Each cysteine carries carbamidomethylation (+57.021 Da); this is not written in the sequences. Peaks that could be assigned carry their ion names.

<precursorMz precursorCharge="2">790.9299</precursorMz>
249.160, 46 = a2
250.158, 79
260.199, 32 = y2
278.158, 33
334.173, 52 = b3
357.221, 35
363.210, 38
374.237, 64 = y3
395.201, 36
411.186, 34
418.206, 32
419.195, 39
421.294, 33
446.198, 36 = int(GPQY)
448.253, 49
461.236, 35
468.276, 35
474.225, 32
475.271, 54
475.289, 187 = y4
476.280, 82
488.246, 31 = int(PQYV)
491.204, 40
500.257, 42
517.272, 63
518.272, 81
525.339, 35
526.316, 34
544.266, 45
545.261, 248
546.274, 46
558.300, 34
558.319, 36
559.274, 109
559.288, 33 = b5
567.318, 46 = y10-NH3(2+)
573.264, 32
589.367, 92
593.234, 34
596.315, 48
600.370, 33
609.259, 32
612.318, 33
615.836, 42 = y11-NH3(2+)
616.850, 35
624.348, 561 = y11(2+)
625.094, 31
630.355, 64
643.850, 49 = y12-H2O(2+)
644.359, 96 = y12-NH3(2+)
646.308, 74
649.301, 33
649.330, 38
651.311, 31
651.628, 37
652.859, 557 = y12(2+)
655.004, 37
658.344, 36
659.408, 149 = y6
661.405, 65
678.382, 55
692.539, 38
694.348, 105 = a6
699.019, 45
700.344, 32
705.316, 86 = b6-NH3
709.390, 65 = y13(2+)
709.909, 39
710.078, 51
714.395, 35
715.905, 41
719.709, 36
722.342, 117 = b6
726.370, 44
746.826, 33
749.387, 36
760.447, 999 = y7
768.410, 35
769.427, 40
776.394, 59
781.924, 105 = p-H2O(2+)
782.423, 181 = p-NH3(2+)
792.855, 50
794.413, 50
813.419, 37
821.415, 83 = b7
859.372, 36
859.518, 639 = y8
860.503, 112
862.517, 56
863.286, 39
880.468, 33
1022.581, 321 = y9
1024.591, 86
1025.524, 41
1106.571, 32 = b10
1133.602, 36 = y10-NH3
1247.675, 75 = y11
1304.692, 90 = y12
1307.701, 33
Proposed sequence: YLGPQYVTAITNLK [very strong]
Modifications: none
Elemental formula: C74H117N17O21
Theoretical neutral mass: 1579.8610 Da
Explained intensity: 59%
Backbone bonds with an ion: 10 of 13
Residues whose order the peaks leave open: P4-Q5, A9-I10, L13-K14

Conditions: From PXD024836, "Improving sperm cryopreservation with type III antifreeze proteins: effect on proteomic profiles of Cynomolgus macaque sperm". Digestion enzyme: trypsin. For these measurements the instrument was timsTOF Pro.